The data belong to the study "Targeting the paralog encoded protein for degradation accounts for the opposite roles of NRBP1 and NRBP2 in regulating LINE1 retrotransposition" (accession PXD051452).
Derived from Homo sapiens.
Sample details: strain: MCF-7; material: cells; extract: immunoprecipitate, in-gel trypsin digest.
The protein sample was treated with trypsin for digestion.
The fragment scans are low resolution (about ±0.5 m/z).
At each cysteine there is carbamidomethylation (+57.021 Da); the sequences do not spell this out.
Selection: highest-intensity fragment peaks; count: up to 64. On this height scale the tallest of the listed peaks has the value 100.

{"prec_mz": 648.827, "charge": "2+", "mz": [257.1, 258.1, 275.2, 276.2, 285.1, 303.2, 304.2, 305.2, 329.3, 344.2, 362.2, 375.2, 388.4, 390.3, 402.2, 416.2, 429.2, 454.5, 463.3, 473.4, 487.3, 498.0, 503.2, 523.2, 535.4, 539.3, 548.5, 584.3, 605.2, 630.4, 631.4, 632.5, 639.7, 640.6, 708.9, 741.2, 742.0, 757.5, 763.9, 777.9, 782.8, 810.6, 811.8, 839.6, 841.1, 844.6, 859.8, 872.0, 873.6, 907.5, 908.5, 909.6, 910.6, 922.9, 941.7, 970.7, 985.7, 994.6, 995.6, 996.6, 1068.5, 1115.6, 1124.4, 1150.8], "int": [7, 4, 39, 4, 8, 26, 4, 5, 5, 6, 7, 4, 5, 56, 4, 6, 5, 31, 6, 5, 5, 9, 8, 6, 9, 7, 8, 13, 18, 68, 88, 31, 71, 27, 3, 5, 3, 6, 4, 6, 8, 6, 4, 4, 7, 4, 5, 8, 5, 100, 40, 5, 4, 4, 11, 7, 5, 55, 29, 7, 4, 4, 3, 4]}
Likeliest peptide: [Delta:H(2)C(2)]-EFSPFGSITSAK [tentative, 40%]
Neutral mass: 1295.639 Da
Peak annotations: y3 at 305.2, y8 at 810.6, y9 at 907.5, y9++ at 454.5, y10 at 994.6, y10++ at 498.0, b2 at 303.2, b3 at 390.3, b4 at 487.3, b11 at 1150.8, y4-H2O at 388.4, b2-H2O at 285.1, b8-H2O at 873.6, a2 at 275.2, a3 at 362.2, parent-H2O++ at 639.7, y9 M+1 at 908.5, y10 M+1 at 995.6